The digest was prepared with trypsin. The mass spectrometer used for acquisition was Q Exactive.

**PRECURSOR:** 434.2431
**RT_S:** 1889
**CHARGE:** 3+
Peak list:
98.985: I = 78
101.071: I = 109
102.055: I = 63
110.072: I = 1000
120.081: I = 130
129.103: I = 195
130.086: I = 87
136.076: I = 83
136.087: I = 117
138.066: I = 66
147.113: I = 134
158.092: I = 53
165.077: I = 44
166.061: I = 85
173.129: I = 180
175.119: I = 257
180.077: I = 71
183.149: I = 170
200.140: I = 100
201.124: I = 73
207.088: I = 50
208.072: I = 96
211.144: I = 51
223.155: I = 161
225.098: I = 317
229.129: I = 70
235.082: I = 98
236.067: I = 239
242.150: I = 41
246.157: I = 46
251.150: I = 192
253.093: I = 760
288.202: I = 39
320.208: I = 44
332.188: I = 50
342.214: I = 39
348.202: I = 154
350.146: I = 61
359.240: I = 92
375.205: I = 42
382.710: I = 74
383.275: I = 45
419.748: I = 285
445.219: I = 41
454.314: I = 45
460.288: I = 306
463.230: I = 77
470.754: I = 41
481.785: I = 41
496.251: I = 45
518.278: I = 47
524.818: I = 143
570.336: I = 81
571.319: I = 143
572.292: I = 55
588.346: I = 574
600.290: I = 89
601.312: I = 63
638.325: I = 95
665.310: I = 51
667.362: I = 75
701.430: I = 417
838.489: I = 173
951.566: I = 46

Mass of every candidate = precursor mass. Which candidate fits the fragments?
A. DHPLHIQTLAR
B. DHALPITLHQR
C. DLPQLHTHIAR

A, namely DHPLHIQTLAR. How many b and y ions does each candidate match? 14 for A, 3 for B and 3 for C.

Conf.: secure, 99%
Annotated peaks:
ion	m/z
y1	175.119
y2	246.157
y3	359.240
y4	460.288
y5	588.346
y6	701.430
y7	838.489
y7 2+	419.748
y8	951.566
y9 2+	524.818
b2	253.093
b3	350.146
b4	463.230
b5	600.290
y1-NH3	158.092
y2-NH3	229.129
y3-NH3	342.214
y5-H2O	570.336
y5-NH3	571.319
b2-H2O	235.082
b4-H2O	445.219
a2	225.098
a5	572.292
internal PL-CO	183.149
internal PL	211.144
internal LH-CO	223.155
internal IQ	242.150
internal LH	251.150
internal HPL	348.202
imm(Q)	101.071
imm(H)	110.072